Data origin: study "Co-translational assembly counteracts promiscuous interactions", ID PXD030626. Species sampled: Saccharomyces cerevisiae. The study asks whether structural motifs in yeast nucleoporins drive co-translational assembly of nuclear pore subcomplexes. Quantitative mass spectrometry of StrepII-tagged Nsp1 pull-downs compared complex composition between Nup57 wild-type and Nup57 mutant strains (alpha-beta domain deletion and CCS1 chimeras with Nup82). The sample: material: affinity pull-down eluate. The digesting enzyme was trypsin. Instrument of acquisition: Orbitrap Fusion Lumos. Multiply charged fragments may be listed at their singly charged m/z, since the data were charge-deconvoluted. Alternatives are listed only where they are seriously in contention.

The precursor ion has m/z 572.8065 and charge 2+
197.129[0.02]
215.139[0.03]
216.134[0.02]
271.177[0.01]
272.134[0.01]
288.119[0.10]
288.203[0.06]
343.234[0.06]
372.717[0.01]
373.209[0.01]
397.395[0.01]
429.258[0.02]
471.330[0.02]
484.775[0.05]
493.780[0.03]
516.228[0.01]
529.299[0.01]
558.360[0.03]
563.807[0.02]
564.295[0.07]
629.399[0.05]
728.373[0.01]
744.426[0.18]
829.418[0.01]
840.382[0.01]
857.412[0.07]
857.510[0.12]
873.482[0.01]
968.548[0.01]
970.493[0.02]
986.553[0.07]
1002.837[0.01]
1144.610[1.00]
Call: RDTQQVELR, probability 0.90
Modified residues: none
Mass error: -1.0 ppm
Intensity explained: 60%
Bond coverage: 4 of 8
Order taken from the database: R1-D2, T3-V6
Annotation: 1144.61 precursor, 564.30 precursor-17^2, 857.41 b7, 288.20 y2, 970.49 b8, 563.81 precursor-18^2, 873.48 y7, 272.13 b2, 840.38 b7-17, 271.18 y2-17, 728.37 b6, 829.42 a7